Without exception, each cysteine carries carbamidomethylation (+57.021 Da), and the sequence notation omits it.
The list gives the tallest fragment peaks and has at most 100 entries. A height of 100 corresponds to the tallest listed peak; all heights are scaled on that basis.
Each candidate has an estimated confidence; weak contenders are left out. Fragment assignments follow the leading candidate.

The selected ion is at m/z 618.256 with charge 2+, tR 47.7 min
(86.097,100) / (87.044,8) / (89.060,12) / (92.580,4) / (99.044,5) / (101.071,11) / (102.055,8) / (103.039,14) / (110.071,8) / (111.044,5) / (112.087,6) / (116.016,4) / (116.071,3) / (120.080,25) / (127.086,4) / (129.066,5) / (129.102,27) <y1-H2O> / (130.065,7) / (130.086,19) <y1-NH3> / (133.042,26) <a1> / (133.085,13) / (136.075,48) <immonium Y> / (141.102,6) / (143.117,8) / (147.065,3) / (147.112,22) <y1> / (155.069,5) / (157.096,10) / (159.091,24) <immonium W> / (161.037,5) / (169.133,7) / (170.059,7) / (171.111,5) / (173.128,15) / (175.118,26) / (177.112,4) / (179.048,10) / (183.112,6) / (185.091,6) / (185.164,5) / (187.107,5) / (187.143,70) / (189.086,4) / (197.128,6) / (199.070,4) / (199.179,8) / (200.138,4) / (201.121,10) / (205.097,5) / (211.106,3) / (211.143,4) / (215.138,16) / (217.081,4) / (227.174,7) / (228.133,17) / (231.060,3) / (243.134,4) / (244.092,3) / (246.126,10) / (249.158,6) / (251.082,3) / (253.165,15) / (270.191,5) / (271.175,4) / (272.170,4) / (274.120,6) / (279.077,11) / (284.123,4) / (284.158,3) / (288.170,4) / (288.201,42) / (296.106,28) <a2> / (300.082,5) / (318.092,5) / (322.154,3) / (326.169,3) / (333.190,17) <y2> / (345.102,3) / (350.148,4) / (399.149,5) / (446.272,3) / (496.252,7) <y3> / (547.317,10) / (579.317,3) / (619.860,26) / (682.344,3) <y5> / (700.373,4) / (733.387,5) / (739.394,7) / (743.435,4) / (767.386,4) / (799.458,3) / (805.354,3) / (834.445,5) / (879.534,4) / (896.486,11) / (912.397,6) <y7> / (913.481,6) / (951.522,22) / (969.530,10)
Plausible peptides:
1) CYDDSVYWK: 75%

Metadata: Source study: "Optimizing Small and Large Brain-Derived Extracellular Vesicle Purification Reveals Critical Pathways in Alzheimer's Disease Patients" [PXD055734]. Taxon: Homo sapiens. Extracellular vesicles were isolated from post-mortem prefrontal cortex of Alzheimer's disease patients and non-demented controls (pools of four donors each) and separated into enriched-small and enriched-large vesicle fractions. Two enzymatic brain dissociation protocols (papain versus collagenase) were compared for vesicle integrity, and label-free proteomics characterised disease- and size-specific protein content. Experimental condition: material: brain-derived extracellular vesicles (prefrontal cortex, post-mortem); clinical group: Alzheimer's disease; extract: enriched-large extracellular vesicles; brain dissociation enzyme: collagenase. Proteins were cut into peptides with trypsin. Acquired on Q Exactive with HCD.